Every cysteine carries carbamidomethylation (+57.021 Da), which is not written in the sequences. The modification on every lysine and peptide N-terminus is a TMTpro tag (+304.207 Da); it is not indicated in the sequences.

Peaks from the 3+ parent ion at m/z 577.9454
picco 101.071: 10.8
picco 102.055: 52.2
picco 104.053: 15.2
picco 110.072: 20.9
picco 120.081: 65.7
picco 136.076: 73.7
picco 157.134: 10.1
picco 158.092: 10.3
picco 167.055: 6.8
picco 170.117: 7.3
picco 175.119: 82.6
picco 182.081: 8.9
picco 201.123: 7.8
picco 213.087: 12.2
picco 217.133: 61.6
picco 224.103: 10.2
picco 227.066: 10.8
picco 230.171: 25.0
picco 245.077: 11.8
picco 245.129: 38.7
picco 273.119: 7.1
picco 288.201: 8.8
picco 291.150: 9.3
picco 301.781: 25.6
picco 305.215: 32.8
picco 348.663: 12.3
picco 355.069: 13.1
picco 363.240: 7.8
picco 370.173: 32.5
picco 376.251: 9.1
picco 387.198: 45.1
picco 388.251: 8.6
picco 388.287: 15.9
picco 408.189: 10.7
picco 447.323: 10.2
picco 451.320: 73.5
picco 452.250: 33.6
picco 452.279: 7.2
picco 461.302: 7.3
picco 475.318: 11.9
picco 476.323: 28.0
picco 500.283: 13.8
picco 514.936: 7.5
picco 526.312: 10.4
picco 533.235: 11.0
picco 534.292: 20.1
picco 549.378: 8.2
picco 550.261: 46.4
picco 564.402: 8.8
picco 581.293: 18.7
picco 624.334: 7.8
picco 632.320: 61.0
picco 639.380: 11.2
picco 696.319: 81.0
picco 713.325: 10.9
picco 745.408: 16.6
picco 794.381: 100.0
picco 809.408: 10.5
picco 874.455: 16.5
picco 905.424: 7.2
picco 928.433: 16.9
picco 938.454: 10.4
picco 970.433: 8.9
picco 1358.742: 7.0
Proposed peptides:
- M[+15.9949]EDLEPFYPDR	very strong, 99%
Modifications: oxidation on M1
Elemental formula: C71[13C]7H115N15[15N]2O25S
Monoisotopic mass: 1730.8146 Da
Matched intensity: 66%
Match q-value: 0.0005
Precursor neutral mass: 1730.814 Da
Residues the ladder does not order: P6-F7, P9-D10
Assigned peaks: Imm-E (102.055); Imm-M (104.053); Imm-F (120.081); Imm-Y (136.076); y1-NH3 (158.092); y1 (175.119); internal-PD (213.087); internal-PF-CO (217.133); internal-ED-H2O (227.066); internal-ED (245.077); internal-PF (245.129); y2-NH3 (273.119); whole tag (305.215); y3-NH3 (370.173); y3 (387.198); internal-PFY (408.189); b1 (452.250); y4-NH3 (533.235); y4 (550.261); b2 (581.293); b3-CH4SO (632.320); b3 (696.319); b4-CH4SO (745.408); y6 (794.381); b4 (809.408); y7-H2O (905.424); b5 (938.454)

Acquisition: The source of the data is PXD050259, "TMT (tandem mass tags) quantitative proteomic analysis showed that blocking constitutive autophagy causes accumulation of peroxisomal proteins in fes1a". The sample was obtained from Arabidopsis thaliana. Experimental condition: material: seedlings; medium: MS solid medium. Enzymatic digestion was performed using trypsin. The fragmentation method was HCD, and the measurements were made on Q Exactive HF.